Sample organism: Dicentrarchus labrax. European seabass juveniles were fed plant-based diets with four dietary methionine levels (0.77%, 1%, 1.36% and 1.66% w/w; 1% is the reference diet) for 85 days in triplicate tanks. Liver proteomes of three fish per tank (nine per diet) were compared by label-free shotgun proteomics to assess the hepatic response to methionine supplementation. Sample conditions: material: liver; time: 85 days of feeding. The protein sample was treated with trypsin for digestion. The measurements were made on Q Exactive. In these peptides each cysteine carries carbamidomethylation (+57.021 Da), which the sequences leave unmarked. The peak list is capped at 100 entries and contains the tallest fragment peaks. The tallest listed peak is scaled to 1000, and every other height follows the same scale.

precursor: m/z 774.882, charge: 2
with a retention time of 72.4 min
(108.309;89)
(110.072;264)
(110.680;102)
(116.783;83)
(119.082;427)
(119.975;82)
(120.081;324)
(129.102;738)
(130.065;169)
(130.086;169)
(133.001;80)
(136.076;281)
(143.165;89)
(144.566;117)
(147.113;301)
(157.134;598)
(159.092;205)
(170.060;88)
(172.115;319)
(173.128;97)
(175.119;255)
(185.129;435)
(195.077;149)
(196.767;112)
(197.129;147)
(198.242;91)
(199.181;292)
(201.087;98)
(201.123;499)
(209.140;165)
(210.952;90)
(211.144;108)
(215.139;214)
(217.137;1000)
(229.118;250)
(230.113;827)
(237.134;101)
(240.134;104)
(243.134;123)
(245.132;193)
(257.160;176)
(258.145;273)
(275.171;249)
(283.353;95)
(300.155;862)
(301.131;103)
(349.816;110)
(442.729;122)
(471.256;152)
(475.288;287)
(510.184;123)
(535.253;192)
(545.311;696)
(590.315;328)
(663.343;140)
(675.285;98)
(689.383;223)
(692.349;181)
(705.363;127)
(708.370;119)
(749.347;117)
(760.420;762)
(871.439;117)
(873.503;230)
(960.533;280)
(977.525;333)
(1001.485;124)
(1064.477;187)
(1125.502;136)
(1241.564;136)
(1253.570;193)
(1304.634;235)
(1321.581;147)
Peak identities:
y1-H2O 129.10
y1-NH3 130.09
y1 147.11
a2 217.14
b2 245.13
y2-H2O 257.16
y2-NH3 258.15
y2 275.17
y4 475.29
y5 590.32
y6 689.38
y7 760.42
y8 873.50
y9 960.53
y12 1304.63
Likeliest peptide: MLDNDSIAVDSIQK (near certain)
Modifications: none | Elemental formula: C64H109N17O25S | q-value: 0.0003 | Source protein: CCR4-NOT transcription complex subunit 3 (cnot3a, A0A8C4DRJ0) | Position in protein: 189-202 | Taxon: Dicentrarchus labrax | Precursor neutral mass: 1547.749 Da | Residues whose order the peaks leave open: M1-L2, D3-D5, S11-I12